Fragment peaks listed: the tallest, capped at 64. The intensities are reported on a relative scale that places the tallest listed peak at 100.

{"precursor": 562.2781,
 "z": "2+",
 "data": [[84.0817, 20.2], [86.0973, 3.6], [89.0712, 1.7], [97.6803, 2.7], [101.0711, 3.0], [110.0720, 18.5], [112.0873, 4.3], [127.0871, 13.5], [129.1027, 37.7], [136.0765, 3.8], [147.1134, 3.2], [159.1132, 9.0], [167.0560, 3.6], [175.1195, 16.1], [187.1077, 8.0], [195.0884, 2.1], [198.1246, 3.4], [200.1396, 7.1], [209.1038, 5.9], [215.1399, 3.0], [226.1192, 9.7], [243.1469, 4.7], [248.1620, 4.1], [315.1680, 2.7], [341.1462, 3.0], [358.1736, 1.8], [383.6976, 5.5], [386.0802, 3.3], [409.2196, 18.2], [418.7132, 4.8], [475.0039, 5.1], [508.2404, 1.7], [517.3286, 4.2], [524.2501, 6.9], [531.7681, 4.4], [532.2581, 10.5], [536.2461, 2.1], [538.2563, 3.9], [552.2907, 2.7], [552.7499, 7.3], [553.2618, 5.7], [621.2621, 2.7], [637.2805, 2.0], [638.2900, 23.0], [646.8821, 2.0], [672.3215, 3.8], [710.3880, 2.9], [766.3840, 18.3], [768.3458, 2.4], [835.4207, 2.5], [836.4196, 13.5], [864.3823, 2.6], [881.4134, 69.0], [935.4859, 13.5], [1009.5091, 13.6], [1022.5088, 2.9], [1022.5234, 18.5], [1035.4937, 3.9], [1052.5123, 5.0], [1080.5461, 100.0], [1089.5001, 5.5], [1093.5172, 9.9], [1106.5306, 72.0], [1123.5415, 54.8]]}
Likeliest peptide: AK[+43.0058]DKNDSFR (75%); alternatively [+43.0058]-AKDKNDSFR (15%)
Too few site-determining ions to place the modification firmly.
Precursor neutral mass: 1122.542 Da
Peak annotations under the best match: {"175.1195": "y1+", "409.2196": "y3+", "524.2501": "y4+", "638.2900": "y5+", "766.3840": "y6+", "383.6976": "y6++", "881.4134": "y7+", "1052.5123": "y8+", "243.1469": "b2+", "358.1736": "b3+", "621.2621": "y5-NH3+", "864.3823": "y7-NH3+", "1035.4937": "y8-NH3+", "226.1192": "b2-NH3+", "341.1462": "b3-NH3+", "84.0817": "imm K-NH3", "112.0873": "imm R-NH3"}

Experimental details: The sample was sourced from Enterobacter cloacae. Conditions of this sample: strain: ATCC 23355; material: cell lysate; extract: streptavidin enrichment of click-labelled proteins. The digestion used trypsin. Mass spectrometer: Q Exactive Plus. Charge deconvolution was applied to those fragments whose charge was readable.